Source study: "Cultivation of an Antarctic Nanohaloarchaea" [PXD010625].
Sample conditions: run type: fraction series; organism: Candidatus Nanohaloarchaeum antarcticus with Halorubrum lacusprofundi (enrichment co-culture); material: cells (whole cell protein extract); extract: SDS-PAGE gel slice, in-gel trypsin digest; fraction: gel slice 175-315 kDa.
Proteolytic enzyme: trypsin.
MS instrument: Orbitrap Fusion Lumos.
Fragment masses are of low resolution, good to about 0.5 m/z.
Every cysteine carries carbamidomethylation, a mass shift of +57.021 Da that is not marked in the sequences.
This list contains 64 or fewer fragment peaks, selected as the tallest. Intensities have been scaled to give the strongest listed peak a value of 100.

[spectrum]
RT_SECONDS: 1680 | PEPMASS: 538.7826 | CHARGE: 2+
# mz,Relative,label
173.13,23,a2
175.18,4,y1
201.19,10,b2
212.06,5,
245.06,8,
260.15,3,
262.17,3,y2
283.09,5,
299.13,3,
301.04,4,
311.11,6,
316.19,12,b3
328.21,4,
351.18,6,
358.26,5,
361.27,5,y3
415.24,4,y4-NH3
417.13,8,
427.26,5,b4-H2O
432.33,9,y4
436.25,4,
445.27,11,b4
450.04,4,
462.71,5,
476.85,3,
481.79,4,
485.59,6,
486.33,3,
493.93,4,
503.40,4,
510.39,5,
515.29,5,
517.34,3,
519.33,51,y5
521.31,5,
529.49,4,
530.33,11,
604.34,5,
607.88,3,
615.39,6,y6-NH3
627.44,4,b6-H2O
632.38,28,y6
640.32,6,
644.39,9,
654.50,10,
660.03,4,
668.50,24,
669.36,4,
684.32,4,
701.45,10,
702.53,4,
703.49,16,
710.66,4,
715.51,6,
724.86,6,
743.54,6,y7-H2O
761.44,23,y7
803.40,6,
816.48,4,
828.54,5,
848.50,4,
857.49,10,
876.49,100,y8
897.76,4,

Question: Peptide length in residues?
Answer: Length: 10 residues.

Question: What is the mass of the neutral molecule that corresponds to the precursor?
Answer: From (m/z − 1.00728) × 2 we get 1075.551 Da.

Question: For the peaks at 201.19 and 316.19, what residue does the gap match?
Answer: Here the gap is 115.00, a match for aspartate (D) with its residue mass of 115.03.

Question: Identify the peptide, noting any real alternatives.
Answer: SLDEISAVSR (0.99)

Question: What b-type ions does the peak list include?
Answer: b2, b3 and b4.